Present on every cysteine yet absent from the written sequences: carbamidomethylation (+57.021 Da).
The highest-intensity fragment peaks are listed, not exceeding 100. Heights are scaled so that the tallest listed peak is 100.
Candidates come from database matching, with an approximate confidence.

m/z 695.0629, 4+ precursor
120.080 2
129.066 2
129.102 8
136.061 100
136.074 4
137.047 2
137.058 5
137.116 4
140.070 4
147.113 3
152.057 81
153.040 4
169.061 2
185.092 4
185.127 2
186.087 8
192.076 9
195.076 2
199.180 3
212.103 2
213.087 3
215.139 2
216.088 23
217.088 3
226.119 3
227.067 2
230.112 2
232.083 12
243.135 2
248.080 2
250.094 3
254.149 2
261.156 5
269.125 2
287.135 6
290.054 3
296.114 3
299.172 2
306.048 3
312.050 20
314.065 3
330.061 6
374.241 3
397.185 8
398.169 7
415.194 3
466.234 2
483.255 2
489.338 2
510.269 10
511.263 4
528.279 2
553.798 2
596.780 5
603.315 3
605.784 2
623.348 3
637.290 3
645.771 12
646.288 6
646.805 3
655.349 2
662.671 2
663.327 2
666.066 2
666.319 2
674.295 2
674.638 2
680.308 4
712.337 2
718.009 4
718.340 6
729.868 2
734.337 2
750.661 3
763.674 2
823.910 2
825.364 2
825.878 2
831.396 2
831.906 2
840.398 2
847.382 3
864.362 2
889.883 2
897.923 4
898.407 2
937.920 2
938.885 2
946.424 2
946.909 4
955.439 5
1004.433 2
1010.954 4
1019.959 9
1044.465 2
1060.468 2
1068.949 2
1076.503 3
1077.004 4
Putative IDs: {"QTGQIIEDDQEKHLS[Phospho]QEDNDLNK": "99%"}
Theoretical neutral mass: 2776.2189 Da; Precursor mass error: +1.3 ppm; Matched intensity: 23%; Bonds covered: 15 of 22; Organism: Homo sapiens; Order not shown by the fragments: Q1-T2, D9-Q10, E11-Q16
Labelled peaks: 129.102 y1-H2O | 147.113 y1 | 212.103 b2-H2O | 213.087 b2-NH3 | 230.112 b2 | 261.156 y2 | 269.125 b3-H2O | 287.135 b3 | 299.172 GQI internal | 374.241 y3 | 397.185 b4-H2O | 398.169 b4-NH3 | 415.194 b4 | 510.269 b5-H2O | 528.279 b5 | 603.315 y5 | 623.348 b6-H2O | 718.340 y6 | 750.661 y18(3+) | 763.674 b19(3+) | 825.364 y13(2+) | 825.878 y13(2+) isotope | 840.398 y14-H3PO4(2+) | 847.382 y7 | 897.923 y15-H3PO4(2+) | 946.909 y15(2+) | 955.439 y16-H3PO4(2+) | 1004.433 y16(2+) | 1019.959 y17-H3PO4(2+) | 1044.465 y9-H3PO4 | 1068.949 y17(2+) | 1076.503 y18-H3PO4(2+) | 1077.004 y18-H3PO4(2+) isotope

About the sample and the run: Organism(s): Homo sapiens. Instrument for these spectra: Orbitrap Fusion.